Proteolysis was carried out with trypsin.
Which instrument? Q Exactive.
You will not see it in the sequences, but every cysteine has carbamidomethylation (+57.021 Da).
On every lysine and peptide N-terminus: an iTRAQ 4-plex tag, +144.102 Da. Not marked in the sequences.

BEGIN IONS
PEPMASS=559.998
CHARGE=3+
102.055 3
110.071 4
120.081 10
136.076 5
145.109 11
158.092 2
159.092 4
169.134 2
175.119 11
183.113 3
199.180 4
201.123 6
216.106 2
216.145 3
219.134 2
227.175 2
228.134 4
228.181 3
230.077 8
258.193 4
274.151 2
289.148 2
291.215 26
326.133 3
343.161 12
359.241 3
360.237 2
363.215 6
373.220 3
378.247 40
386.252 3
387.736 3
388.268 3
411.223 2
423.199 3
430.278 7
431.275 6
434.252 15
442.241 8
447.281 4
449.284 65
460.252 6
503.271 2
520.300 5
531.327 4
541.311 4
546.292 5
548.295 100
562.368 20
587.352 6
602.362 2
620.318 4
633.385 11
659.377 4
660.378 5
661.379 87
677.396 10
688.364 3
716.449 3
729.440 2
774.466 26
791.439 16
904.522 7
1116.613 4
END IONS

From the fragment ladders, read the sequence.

Precursor record: m/z 559.998 | charge 3+ | neutral mass 1676.972 Da.

We read the y series from the C-terminus, starting from water plus a proton (19.018):
y1 291.215: +272.197 = K(+144.10)
y2 378.247: +87.032 = S
y3 449.284: +71.037 = A
y4 562.368: +113.084 = L/I
y5 677.396: +115.028 = D
y6 791.439: +114.043 = N
y7 904.522: +113.083 = L/I
Mass difference, last y ion to MH+: 773.46 = residues not identified by this step

b ladder, starting at 1.007 for a proton, read from the N-terminus:
b1 216.145: +215.138 = A with the terminal +144.10
b2 363.215: +147.070 = F
b3 434.252: +71.037 = A
b4 548.295: +114.043 = N
b5 661.379: +113.084 = L/I
b6 774.466: +113.087 = L/I
b(n) 1116.613: +342.147 = residues not identified by this step

The peptide that matches is AFANILLNDIASK, with a calculated mass of 1676.970 Da. These steps cannot tell L from I.

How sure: almost certain
What each peak is: 548.295 -> b4, 661.379 -> b5, 449.284 -> y3, 378.247 -> y2, 774.466 -> b6, 291.215 -> y1, 562.368 -> y4, 791.439 -> y6, 434.252 -> b3, 343.161 -> internal LND, 633.385 -> a5, 145.109 -> whole tag, 677.396 -> y5, 120.081 -> imm F, 230.077 -> internal ND, 904.522 -> y7, 363.215 -> b2, 431.275 -> y3-H2O, 520.300 -> a4, 228.134 -> internal NI, 1116.613 -> b9, 199.180 -> internal IL-CO, 216.145 -> b1, 227.175 -> internal IL, 360.237 -> y2-H2O